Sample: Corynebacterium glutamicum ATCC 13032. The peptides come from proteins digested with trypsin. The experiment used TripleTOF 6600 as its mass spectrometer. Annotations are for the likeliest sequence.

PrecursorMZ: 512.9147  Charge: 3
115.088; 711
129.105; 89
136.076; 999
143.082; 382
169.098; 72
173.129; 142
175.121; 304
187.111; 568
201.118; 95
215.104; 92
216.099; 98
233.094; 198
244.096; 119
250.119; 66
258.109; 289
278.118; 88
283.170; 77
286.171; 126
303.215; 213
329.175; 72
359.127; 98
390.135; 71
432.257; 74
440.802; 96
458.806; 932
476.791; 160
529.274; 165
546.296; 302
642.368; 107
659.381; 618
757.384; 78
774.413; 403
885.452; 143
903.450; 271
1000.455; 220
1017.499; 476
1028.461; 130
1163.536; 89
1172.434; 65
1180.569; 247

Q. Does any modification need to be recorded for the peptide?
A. No, none to report.

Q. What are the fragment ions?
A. 136.076 -> immonium Y | 115.088 -> a2 | 659.381 -> y5 | 1017.499 -> y8 | 774.413 -> y6 | 143.082 -> b2 | 175.121 -> y1 | 546.296 -> y4 | 258.109 -> b3 | 903.450 -> y7 | 1180.569 -> y9 | 303.215 -> y2 | 529.274 -> y4-NH3 | 885.452 -> y7-H2O | 244.096 -> NE internal | 642.368 -> y5-NH3 | 216.099 -> NE-CO internal | 215.104 -> DV internal | 1163.536 -> y9-NH3 | 757.384 -> y6-NH3 | 432.257 -> y3

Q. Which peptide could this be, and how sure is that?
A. AADVYNEDINEKR - 99%